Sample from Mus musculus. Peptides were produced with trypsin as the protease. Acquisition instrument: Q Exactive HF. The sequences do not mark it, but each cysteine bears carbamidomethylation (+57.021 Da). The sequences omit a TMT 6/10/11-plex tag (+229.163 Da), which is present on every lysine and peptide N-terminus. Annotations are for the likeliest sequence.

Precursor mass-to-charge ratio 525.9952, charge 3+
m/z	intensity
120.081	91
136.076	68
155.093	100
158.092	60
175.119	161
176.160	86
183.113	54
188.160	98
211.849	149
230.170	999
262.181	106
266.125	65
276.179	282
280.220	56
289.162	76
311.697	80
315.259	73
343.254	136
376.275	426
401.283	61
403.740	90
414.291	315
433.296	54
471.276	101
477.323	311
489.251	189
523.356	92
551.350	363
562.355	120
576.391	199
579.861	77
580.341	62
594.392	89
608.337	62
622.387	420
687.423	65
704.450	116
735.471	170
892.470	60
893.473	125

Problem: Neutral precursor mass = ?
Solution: Multiplying (m/z − 1.00728) by 3 gives a neutral mass of 1574.964 Da.

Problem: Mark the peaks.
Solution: y1 at 376.275, y2 at 477.323, y3 at 576.391, y4 at 704.450, b1 at 343.254, b2 at 414.291, b3 at 551.350, b3 2+ at 276.179, b4 at 622.387, b4 2+ at 311.697, b5 at 735.471, y4-NH3 at 687.423, a1 at 315.259, a3 at 523.356, a4 at 594.392, int. HQ at 266.125, cleaved tag at 230.170

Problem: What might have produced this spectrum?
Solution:
1. LAHAIHQVTK (0.99)

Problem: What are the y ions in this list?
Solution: y1, y2, y3 and y4.

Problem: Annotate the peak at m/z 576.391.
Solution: At m/z 576.391 the ion is y3, which denotes the last 3 residues (VTK), charge 1+.

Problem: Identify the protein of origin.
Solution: Aspartate aminotransferase, mitochondrial (Got2, P05202), residues 421 to 430.